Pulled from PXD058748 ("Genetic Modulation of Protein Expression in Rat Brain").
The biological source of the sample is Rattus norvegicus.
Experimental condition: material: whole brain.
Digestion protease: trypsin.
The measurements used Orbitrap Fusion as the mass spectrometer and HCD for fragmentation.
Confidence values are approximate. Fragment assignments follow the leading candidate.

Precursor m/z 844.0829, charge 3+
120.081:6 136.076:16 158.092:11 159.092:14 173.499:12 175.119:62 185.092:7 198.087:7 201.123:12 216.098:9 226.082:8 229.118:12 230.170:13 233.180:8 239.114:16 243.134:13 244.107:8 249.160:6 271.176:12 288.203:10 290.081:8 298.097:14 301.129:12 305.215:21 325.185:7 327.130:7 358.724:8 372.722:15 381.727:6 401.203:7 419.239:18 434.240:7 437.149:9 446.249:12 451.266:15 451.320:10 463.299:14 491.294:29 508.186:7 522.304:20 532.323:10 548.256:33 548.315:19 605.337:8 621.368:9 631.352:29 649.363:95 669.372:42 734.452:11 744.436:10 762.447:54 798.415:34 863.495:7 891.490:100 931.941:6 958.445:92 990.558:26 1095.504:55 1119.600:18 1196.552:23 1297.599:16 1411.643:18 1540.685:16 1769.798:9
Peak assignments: b(5) (891.490) | b(3) (649.363) | y(7) (958.445) | y(1) (175.119) | y(8) (1095.504) | b(4) (762.447) | y(5) (669.372) | y(6) (798.415) | y(8)++ (548.256) | b(1) (491.294) | b(3)-H2O (631.352) | b(6) (990.558) | y(9) (1196.552) | tag ion (305.215) | y(4) (522.304) | b(2) (548.315) | y(11) (1411.643) | b(7) (1119.600) | y(10) (1297.599) | y(12) (1540.685) | TH internal (239.114) | imm. Y (136.076) | y(3) (451.266) | a(1) (463.299) | imm. W (159.092) | HC(+57.02) internal (298.097) | IE internal (243.134) | y(2)-NH3 (271.176) | EV-CO internal (201.123) | EV internal (229.118) | a(4) (734.452) | y(1)-NH3 (158.092) | y(2) (288.203) | b(4)-H2O (744.436) | a(3) (621.368) | C(+57.02)EF internal (437.149) | NT internal (216.098) | C(+57.02)E internal (290.081) | a(5) (863.495) | y(3)-NH3 (434.240) | NT-H2O internal (198.087) | GTIE internal (401.203) | C(+57.02)EFA internal (508.186) | imm. F (120.081)
Proposed peptides:
- (+304.21)-WGTIEVENTTHC(+57.02)EFAYLR, probability 99%
Modifications: a TMTpro tag on the N-terminus and carbamidomethylation on C12
Molecular formula: C107[13C]7H169N27[15N]2O34S
Calculated monoisotopic mass: 2529.2283 Da
Precursor error: -0.6 ppm
Matched intensity: 85%
Cleavages seen: 17 of 17
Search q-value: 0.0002
Neutral mass: 2529.227 Da
Order not fixed by the main ion series: none